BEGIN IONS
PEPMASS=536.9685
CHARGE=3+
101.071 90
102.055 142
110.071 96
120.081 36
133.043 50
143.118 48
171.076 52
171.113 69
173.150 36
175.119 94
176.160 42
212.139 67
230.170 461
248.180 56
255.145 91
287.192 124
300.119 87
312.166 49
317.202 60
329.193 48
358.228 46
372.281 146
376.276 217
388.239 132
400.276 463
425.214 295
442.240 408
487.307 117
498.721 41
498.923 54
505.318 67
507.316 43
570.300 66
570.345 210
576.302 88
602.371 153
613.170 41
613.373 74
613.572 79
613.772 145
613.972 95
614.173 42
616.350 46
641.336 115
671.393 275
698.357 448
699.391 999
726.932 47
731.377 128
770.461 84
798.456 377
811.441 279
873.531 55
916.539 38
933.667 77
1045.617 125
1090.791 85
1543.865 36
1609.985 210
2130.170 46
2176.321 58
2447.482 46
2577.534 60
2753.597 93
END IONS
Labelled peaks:
ion	m/z
Q immonium	101.071
E immonium	102.055
int LG-CO	143.118
int P[Oxidation]G	171.076
int LG	171.113
y1	175.119
tag ion	230.170
y2-NH3	255.145
b1	287.192
int P[Oxidation]GE	300.119
y3-NH3	312.166
y3	329.193
a2	372.281
b2	400.276
y4-NH3	425.214
y4	442.240
y5	570.300
b4	570.345
y6	641.336
a5	671.393
y7	698.357
b5	699.391
a6	770.461
b6	798.456
y8	811.441
Ranked matches:
#1 [TMT6plex]-GLP[Oxidation]GEVLGAQP[Oxidation]GPR, probability 75%
Observed mass: 1607.884 Da

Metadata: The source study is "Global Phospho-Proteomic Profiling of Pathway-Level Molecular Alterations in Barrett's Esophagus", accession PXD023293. Sample source (organism): Homo sapiens. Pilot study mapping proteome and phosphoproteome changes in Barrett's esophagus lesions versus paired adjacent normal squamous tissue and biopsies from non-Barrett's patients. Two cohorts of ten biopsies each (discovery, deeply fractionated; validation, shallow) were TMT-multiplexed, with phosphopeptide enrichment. Recorded for this sample: material: esophageal biopsy; multiplexed: Barrett's esophagus, paired adjacent normal and non-Barrett's control biopsies. Proteolysis was carried out with trypsin. Data acquired on Q Exactive HF-X. Peaks come from MaxQuant's processed lists, in which most multiply charged fragments are given as 1+.